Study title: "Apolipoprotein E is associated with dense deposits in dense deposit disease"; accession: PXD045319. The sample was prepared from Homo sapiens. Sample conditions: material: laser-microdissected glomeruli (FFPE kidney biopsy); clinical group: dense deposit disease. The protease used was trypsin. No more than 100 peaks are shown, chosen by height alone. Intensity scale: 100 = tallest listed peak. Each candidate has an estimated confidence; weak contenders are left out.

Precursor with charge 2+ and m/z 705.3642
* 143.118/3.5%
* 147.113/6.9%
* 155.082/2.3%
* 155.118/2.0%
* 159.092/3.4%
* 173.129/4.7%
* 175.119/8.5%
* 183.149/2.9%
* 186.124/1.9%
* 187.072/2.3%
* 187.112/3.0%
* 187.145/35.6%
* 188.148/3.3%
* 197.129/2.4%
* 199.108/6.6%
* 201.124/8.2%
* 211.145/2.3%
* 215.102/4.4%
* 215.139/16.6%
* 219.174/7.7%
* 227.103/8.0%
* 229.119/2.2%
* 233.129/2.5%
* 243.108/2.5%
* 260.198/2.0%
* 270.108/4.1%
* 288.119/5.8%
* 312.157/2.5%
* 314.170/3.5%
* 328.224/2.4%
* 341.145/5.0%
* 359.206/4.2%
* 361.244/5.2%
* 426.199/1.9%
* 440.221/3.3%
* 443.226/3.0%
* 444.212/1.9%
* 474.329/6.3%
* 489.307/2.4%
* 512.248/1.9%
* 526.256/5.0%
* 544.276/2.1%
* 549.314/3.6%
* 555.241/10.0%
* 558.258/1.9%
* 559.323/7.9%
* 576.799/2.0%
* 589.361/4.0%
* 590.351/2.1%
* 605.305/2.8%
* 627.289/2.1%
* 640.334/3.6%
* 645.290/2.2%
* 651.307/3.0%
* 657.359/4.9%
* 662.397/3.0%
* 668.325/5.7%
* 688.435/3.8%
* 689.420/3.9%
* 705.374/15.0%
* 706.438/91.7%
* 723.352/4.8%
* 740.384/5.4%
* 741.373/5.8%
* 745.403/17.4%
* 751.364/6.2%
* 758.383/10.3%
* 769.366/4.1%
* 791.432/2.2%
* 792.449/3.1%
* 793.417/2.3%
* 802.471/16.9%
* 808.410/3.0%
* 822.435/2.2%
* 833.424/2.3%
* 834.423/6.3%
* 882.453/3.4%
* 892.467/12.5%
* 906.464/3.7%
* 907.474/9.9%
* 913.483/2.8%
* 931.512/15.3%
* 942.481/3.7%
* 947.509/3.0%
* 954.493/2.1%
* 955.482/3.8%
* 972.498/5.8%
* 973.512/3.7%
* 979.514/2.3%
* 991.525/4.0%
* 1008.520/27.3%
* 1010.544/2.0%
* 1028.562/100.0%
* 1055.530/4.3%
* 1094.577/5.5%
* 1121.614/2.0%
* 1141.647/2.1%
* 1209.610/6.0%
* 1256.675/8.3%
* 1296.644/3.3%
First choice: LSGPYFWSLPSR [high]
Elemental formula: C68H96N16O17
Theoretical neutral mass: 1408.7139 Da
Mass error: -0.1 ppm
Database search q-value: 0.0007
From protein: Basement membrane-specific heparan sulfate proteoglycan core protein (HSPG2, P98160)
Precursor neutral mass: 1408.714 Da
Stretches of unproven order: S8-L9, P10-S11
What each peak is: 175.119 [y1]; 359.206 [y3]; 559.323 [y5]; 745.403 [y6]; 892.467 [y7]; 1055.530 [y8]; 576.799 [y9++]; 1209.610 [y10]; 605.305 [y10++]; 1296.644 [y11]; 201.124 [b2]; 173.129 [a2]; 159.092 [Imm-W]